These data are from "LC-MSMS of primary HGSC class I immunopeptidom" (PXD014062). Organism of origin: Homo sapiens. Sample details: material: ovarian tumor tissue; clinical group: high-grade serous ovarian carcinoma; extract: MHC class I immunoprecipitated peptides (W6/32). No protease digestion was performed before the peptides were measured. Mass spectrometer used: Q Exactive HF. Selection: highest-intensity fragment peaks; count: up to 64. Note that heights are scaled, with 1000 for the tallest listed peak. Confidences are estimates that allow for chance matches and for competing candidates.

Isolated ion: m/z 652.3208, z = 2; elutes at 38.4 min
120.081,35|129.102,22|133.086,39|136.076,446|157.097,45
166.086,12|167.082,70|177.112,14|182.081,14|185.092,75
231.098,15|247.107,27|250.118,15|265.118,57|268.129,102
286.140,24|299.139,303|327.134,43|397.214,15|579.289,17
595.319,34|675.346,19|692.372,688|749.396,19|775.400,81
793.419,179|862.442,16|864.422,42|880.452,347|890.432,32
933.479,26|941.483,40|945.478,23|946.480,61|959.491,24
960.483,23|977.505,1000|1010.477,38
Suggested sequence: YYPSTPGRYSI
Reliability: very high
Runners-up: nothing close
Intensity explained: 85% | Bond coverage: 5 of 10 | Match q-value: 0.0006 | Residues whose order the peaks leave open: G7-I11
Identified fragments: 136.076 is immonium Y; 157.097 is PS-CO internal; 167.082 is PS-H2O internal; 185.092 is PS internal; 268.129 is PST-H2O internal; 286.140 is PST internal; 299.139 is a2; 327.134 is b2; 397.214 is y7(2+); 595.319 is y5; 675.346 is y6-NH3; 692.372 is y6; 793.419 is y7; 862.442 is y8-H2O; 880.452 is y8; 959.491 is y9-H2O; 960.483 is y9-NH3; 977.505 is y9